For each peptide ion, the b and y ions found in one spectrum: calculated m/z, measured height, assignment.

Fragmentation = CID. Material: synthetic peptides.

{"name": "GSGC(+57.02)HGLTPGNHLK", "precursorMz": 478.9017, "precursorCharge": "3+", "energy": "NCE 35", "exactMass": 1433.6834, "mass_to_charge": [147.1128, 260.1969, 333.1901, 335.1423, 362.1129, 383.7140, 385.6661, 434.1925, 440.2560, 462.7032, 468.7667, 499.1718, 511.2987, 519.7247, 537.2961, 568.3202, 588.2542, 617.3115, 644.7962, 645.8222, 665.3729, 669.2773, 766.4206, 770.3250], "relInt": [2, 3, 100, 1, 2, 15, 24, 2, 1, 3, 6, 2, 2, 3, 5, 8, 5, 2, 7, 27, 69, 10, 5, 29], "ann": ["y1", "y2", "y6^2+", "b7^2+", "b4", "y7^2+", "b8^2+", "b9^2+", "y8^2+", "b10^2+", "y9^2+", "b5", "y4", "b11^2+", "y10^2+", "y5", "b12^2+", "y11^2+", "b13^2+", "y12^2+", "y6", "b7", "y7", "b8"]}

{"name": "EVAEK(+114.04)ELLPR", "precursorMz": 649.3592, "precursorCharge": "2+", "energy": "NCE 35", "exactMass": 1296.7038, "mass_to_charge": [229.1183, 272.1717, 300.1554, 385.2558, 429.1980, 435.2638, 498.3398, 499.7851, 535.3036, 584.8379, 627.3824, 671.3359, 800.3785, 869.5203, 913.4625, 998.5629, 1026.5466, 1069.6000, 1123.5994], "relInt": [2, 100, 1, 56, 2, 8, 16, 10, 54, 4, 27, 5, 4, 17, 24, 9, 69, 11, 2], "ann": ["b2", "y2", "b3", "y3", "b4", "y6^2+", "y4", "y7^2+", "y8^2+", "y9^2+", "y5", "b5", "b6", "y6", "b7", "y7", "b8", "y8", "b9"]}

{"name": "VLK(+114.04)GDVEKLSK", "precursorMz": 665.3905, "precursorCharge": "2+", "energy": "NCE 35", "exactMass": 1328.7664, "mass_to_charge": [213.1598, 234.1448, 347.2289, 455.2976, 475.3239, 512.3191, 548.8217, 559.3142, 592.3377, 604.3665, 615.8563, 627.3461, 703.4349, 726.4145, 818.4618, 855.4570, 875.4833, 983.5520, 1096.6361, 1117.6212, 1183.6681], "relInt": [1, 6, 6, 39, 9, 1, 2, 100, 4, 7, 33, 9, 13, 4, 5, 8, 65, 4, 11, 13, 7], "ann": ["b2", "y2", "y3", "b3", "y4", "b4", "b9^2+", "y9^2+", "b10^2+", "y5", "y10^2+", "b5", "y6", "b6", "y7", "b7", "y8", "b8", "b9", "y9", "b10"]}

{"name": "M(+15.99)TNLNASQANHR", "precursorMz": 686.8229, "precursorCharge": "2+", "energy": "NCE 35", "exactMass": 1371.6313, "mass_to_charge": [249.0903, 312.1779, 392.1964, 426.2208, 476.2173, 497.2579, 505.7599, 562.7814, 599.7671, 625.3165, 661.2974, 712.3485, 783.3856, 897.4285, 947.4251, 1010.5126, 1124.5555, 1198.5270], "relInt": [38, 31, 3, 41, 31, 52, 10, 69, 10, 41, 38, 76, 52, 100, 10, 59, 34, 31], "ann": ["b2", "y2", "y7^2+", "y3", "b4", "y4", "y9^2+", "y10^2+", "b11^2+", "y5", "b6", "y6", "y7", "y8", "b9", "y9", "y10", "b11"]}

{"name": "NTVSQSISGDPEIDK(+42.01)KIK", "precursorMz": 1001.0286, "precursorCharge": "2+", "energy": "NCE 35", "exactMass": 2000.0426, "mass_to_charge": [315.1663, 388.2918, 402.1983, 530.2569, 558.3973, 564.3190, 617.2889, 636.3457, 673.4243, 692.8878, 730.3730, 736.4037, 786.5084, 800.4330, 807.3863, 817.4050, 843.9491, 871.4338, 874.4265, 893.4833, 915.5510, 927.9758, 944.0071, 989.4534, 1012.6037, 1086.5062, 1127.6306, 1184.6521, 1215.5488, 1271.6842, 1328.6328, 1384.7682, 1443.6598, 1471.8003, 1686.8909, 1741.8602, 1854.9443], "relInt": [2, 3, 4, 5, 25, 2, 5, 1, 14, 2, 7, 4, 8, 7, 3, 8, 13, 5, 4, 14, 5, 9, 6, 33, 100, 2, 9, 27, 5, 40, 5, 6, 7, 14, 4, 2, 2], "ann": ["b3", "y3", "b4", "b5", "y4", "y9^2+", "b6", "y11^2+", "y5", "y12^2+", "b7", "y13^2+", "y6", "y14^2+", "b15^2+", "b8", "y15^2+", "b16^2+", "b9", "y16^2+", "y7", "b17^2+", "y17^2+", "b10", "y8", "b11", "y9", "y10", "b12", "y11", "b13", "y12", "b14", "y13", "y15", "b16", "b17"]}

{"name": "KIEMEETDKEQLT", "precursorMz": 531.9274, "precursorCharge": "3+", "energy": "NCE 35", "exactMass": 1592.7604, "mass_to_charge": [233.1496, 371.2289, 417.7138, 431.2048, 482.2351, 488.7182, 502.2694, 617.2870, 618.3457, 631.3120, 681.3163, 733.3727, 737.8583, 760.3546], "relInt": [2, 1, 2, 2, 2, 2, 1, 3, 2, 3, 28, 2, 100, 3], "ann": ["y2", "b3", "y7^2+", "b7^2+", "y8^2+", "b8^2+", "b4", "b10^2+", "y5", "b5", "b11^2+", "y6", "b12^2+", "b6"]}

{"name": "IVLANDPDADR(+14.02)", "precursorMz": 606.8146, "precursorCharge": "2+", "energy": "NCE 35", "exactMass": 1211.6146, "mass_to_charge": [189.1346, 213.1598, 294.1428, 304.1616, 326.2438, 351.6563, 375.1987, 397.2809, 408.6778, 444.1963, 490.2256, 500.7383, 511.3239, 550.2725, 587.2784, 626.3508, 702.3053, 723.4036, 816.3483, 838.4305, 887.3854, 909.4677, 1000.4694, 1024.4945, 1099.5378], "relInt": [2, 14, 1, 3, 11, 1, 5, 11, 5, 2, 4, 100, 9, 13, 51, 12, 20, 2, 42, 2, 39, 1, 42, 4, 1], "ann": ["y1", "b2", "y5^2+", "y2", "b3", "y6^2+", "y3", "b4", "y7^2+", "y8^2+", "y4", "y9^2+", "b5", "y10^2+", "y5", "b6", "y6", "b7", "y7", "b8", "y8", "b9", "y9", "b10", "y10"]}

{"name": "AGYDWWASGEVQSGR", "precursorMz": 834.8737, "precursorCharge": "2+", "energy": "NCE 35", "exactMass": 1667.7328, "mass_to_charge": [319.1725, 407.1561, 447.2310, 546.2994, 593.2354, 631.7993, 675.3420, 689.3127, 732.3635, 770.8444, 779.3148, 799.3552, 819.3955, 850.3519, 890.4326, 937.3839, 994.4053, 1076.5120, 1123.4480, 1222.5164, 1262.5913, 1350.5750, 1377.6182, 1437.6069, 1494.6284], "relInt": [11, 8, 20, 24, 22, 5, 11, 2, 53, 5, 42, 1, 77, 24, 100, 20, 5, 76, 16, 22, 21, 17, 6, 6, 2], "ann": ["y3", "b4", "y4", "y5", "b5", "y11^2+", "y6", "y12^2+", "y7", "y13^2+", "b6", "y14^2+", "y8", "b7", "y9", "b8", "b9", "y10", "b10", "b11", "y11", "b12", "y12", "b13", "b14"]}

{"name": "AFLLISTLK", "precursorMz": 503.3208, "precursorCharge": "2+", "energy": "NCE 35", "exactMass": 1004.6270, "mass_to_charge": [147.1128, 219.1128, 260.1969, 332.1969, 361.2445, 394.2680, 445.2809, 448.2766, 467.8022, 558.3650, 561.3607, 645.3970, 674.4447, 746.4447, 787.5287, 859.5287], "relInt": [1, 46, 2, 44, 13, 15, 39, 43, 6, 28, 72, 9, 73, 1, 100, 3], "ann": ["y1", "b2", "y2", "b3", "y3", "y7^2+", "b4", "y4", "y8^2+", "b5", "y5", "b6", "y6", "b7", "y7", "b8"]}

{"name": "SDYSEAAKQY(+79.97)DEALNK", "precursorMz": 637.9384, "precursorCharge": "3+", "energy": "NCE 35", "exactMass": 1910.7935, "mass_to_charge": [203.0663, 261.1557, 366.1296, 374.2398, 445.2769, 453.1616, 466.6917, 490.7196, 530.7210, 574.3195, 582.2042, 594.7684, 612.2344, 630.2870, 653.2413, 665.8056, 669.7479, 689.3464, 724.2784, 730.3268, 734.2692, 769.7878, 773.8429, 826.3298, 852.3734, 855.3746, 883.3513, 912.8880, 932.3761, 980.4319, 1060.4347], "relInt": [5, 2, 5, 2, 3, 2, 2, 7, 6, 5, 2, 20, 11, 9, 2, 19, 4, 10, 7, 14, 3, 6, 67, 3, 3, 100, 5, 6, 11, 2, 1], "ann": ["b2", "y2", "b3", "y3", "y4", "b4", "y7^2+", "b9^2+", "y8^2+", "y5", "b5", "y9^2+", "b10^2+", "y10^2+", "b6", "y11^2+", "b11^2+", "y6", "b7", "y12^2+", "b12^2+", "b13^2+", "y13^2+", "b14^2+", "b8", "y14^2+", "b15^2+", "y15^2+", "y7", "b9", "y8"]}

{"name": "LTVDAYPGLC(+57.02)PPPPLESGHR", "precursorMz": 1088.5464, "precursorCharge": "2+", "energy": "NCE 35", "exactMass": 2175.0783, "mass_to_charge": [369.1993, 429.2344, 456.2314, 500.2715, 543.7881, 585.2739, 623.8035, 663.3348, 698.3580, 757.3826, 760.3876, 795.4108, 817.4091, 838.9143, 874.4329, 892.4636, 930.4931, 931.9464, 981.4805, 989.5163, 1001.4906, 1032.0044, 1187.5765, 1246.5997, 1284.6293, 1359.6838, 1381.6820, 1416.7052, 1513.7581, 1591.8188, 1676.8213, 1720.8615], "relInt": [2, 2, 10, 2, 7, 5, 4, 4, 2, 71, 2, 7, 5, 14, 12, 25, 16, 6, 6, 22, 1, 2, 2, 47, 2, 6, 1, 5, 100, 1, 4, 1], "ann": ["y3", "b4", "y4", "b5", "y10^2+", "y5", "y11^2+", "b6", "y6", "y14^2+", "b7", "y7", "b8", "y15^2+", "y16^2+", "y8", "b9", "y17^2+", "y18^2+", "y9", "b19^2+", "y19^2+", "b11", "y11", "b12", "y12", "b13", "y13", "y14", "b15", "y15", "b16"]}

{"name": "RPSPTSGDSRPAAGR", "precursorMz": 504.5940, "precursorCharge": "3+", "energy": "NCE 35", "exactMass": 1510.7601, "mass_to_charge": [236.1373, 357.7039, 471.2674, 521.2573, 669.3315, 678.3367, 798.3741], "relInt": [1, 100, 12, 3, 1, 4, 35], "ann": ["y5^2+", "y7^2+", "y5", "b10^2+", "b14^2+", "y14^2+", "b8"]}

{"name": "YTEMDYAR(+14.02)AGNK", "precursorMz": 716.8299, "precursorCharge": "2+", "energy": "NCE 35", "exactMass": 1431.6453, "mass_to_charge": [261.1557, 265.1183, 318.1772, 389.2143, 394.1609, 397.2194, 454.7329, 522.7264, 525.2014, 558.2449, 559.3311, 586.7557, 630.3682, 635.2982, 640.2283, 643.7772, 793.4315, 803.2916, 874.3287, 908.4584, 1039.4989, 1044.4456, 1115.4827, 1168.5415, 1172.5040, 1269.5892, 1286.5470], "relInt": [14, 17, 25, 36, 28, 22, 19, 4, 12, 14, 42, 15, 55, 75, 47, 12, 100, 11, 10, 44, 25, 10, 11, 12, 8, 5, 7], "ann": ["y2", "b2", "y3", "y4", "b3", "y7^2+", "y8^2+", "b8^2+", "b4", "b9^2+", "y5", "b10^2+", "y6", "y11^2+", "b5", "b11^2+", "y7", "b6", "b7", "y8", "y9", "b8", "b9", "y10", "b10", "y11", "b11"]}